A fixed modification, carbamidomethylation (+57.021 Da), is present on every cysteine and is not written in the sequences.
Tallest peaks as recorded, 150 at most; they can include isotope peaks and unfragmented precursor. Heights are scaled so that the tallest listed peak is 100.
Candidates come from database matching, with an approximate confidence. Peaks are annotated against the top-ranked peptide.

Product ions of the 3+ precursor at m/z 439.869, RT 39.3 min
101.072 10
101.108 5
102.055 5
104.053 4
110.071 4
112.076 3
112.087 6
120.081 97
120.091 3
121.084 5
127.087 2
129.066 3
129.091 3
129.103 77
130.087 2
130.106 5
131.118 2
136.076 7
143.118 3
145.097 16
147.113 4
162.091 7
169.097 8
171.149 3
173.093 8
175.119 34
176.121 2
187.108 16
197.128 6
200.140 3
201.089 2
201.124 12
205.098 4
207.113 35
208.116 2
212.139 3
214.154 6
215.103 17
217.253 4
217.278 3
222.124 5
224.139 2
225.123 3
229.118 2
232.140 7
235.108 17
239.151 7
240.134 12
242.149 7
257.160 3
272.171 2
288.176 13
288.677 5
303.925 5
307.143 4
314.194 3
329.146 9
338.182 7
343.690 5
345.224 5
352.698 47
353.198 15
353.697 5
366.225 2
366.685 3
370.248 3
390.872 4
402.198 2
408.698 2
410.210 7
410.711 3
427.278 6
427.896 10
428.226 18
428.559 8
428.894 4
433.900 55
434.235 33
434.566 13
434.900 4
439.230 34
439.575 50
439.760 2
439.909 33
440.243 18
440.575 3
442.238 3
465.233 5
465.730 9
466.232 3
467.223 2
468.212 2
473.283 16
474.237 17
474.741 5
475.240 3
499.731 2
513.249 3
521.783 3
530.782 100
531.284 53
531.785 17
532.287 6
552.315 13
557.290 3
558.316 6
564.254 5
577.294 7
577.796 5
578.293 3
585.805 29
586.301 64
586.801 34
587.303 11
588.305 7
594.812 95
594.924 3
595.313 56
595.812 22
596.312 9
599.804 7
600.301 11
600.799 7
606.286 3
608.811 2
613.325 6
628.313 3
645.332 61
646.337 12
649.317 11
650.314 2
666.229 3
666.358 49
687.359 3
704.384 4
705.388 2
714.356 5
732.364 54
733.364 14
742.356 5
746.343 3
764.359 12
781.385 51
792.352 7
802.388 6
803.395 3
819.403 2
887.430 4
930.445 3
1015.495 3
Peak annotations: immonium Q 101.07, immonium K 101.11, immonium E 102.06, immonium M 104.05, immonium H 110.07, y(1)-H2O 129.10, y(1)-NH3 130.09, y(1)-H2O M+1 130.11, a(2) 145.10, y(1) 147.11, b(2) 173.09, y(2) 307.14, y(6)++ 408.70, y(8)-H2O++ 499.73, y(4) 557.29, y(9)-H2O++ 564.25, y(7) 887.43
Candidate sequences:
* TAEEAMQHICK 90%
PTMs: only the fixed ones
Molecular formula: C53H88N16O19S2
Theoretical neutral mass: 1316.5853 Da
Bond coverage: 6 of 10
Organism: Mus musculus

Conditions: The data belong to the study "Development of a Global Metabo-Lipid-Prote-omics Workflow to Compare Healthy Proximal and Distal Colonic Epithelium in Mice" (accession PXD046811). Species of origin: Mus musculus. MTBE/MeOH/NH4Cl extraction; protein pellet lysed in urea, reduced, alkylated, trypsin digested, C18 desalted; nanoLC Q Exactive HF-X, DDA, positive mode. The sample: genotype: wild type; health: healthy. Proteolysis: trypsin. The instrument was Q Exactive HF-X, and the fragmentation method was HCD.